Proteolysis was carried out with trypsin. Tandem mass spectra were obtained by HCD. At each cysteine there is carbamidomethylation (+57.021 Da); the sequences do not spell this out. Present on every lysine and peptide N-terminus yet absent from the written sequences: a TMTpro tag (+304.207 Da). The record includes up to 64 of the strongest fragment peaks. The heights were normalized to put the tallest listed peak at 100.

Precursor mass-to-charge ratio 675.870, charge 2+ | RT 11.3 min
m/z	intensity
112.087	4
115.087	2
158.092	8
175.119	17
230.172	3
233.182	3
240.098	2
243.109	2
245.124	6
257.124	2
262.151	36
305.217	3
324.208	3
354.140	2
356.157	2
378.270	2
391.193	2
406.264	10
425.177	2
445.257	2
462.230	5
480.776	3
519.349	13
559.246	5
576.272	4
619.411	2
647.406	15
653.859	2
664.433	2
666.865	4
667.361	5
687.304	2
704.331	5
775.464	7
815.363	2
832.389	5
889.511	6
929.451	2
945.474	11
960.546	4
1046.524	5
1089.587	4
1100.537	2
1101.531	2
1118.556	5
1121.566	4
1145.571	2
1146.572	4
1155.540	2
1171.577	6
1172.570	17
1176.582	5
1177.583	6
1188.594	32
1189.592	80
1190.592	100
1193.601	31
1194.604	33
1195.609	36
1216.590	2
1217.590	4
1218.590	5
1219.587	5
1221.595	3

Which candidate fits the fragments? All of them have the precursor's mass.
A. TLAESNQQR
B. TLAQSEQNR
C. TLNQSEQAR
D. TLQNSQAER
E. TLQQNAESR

The answer is E, TLQQNAESR. Match counts for b and y ions: 5 for A, 5 for B, 5 for C, 7 for D and 15 for E.

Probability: 99%
Interpreted peaks:
mz,ion
175.119,y1
262.151,y2
391.193,y3
462.230,y4
576.272,y5
704.331,y6
832.389,y7
945.474,y8
406.264,b1
519.349,b2
647.406,b3
775.464,b4
889.511,b5
960.546,b6
1089.587,b7
158.092,y1-NH3
245.124,y2-NH3
559.246,y5-NH3
687.304,y6-NH3
815.363,y7-NH3
378.270,a1
619.411,a3
666.865,precursor-H2O++
667.361,precursor-NH3++
112.087,R-NH3 immonium
305.217,tag ion